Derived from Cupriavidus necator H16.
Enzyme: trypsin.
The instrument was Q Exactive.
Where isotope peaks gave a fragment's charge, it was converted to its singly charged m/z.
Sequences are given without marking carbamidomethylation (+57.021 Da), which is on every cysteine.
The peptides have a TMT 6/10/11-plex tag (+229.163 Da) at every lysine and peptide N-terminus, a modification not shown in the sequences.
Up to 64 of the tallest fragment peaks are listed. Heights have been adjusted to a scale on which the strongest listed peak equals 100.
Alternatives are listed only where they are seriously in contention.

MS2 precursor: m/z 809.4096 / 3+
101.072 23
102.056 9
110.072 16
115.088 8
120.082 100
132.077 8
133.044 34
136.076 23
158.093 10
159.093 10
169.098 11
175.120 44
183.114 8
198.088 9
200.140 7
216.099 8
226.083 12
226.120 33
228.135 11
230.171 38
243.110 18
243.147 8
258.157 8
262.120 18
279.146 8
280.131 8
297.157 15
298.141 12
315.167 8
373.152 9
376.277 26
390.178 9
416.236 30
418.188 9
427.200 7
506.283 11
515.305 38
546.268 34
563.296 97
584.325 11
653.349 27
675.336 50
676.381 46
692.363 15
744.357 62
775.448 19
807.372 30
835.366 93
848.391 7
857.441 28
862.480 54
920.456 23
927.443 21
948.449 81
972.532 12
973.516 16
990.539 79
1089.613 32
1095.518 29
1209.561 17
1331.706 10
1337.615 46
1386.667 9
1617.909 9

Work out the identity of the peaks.
  101.07 imm Q
  102.06 imm E
  120.08 imm F
  133.04 imm C(cam)
  136.08 imm Y
  158.09 y1-NH3+
  175.12 y1+
  198.09 int(QS-H2O)
  200.14 int(QV-CO)
  216.10 int(QS)
  226.12 int(PQ)
  228.14 int(QV)
  230.17 cleaved tag
  243.11 int(NQ)
  262.12 int(FN)
  297.16 int(VQS-H2O)
  315.17 int(VQS)
  390.18 int(FNQ)
  416.24 b2+
  515.31 b3+
  546.27 y4-NH3+
  563.30 y4+
  675.34 b4+
  676.38 y5+
  775.45 y6+
  807.37 a5+
  835.37 b5+
  862.48 y7+
  920.46 a6+
  948.45 b6+
  972.53 y8-H2O+
  973.52 y8-NH3+
  990.54 y8+
  1089.61 y9+
  1095.52 b7+
  1209.56 b8+
  1331.71 y11+
  1337.62 b9+

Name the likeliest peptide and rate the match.
GEVCCIFNQVQSVLPQYR
Probability correct: 99%

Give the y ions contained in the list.
y1, y4, y5, y6, y7, y8, y9 and y11.

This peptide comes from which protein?
Probable extra-cytoplasmic solute receptor (H16_A0563, Q0KE59), residues 213 to 230.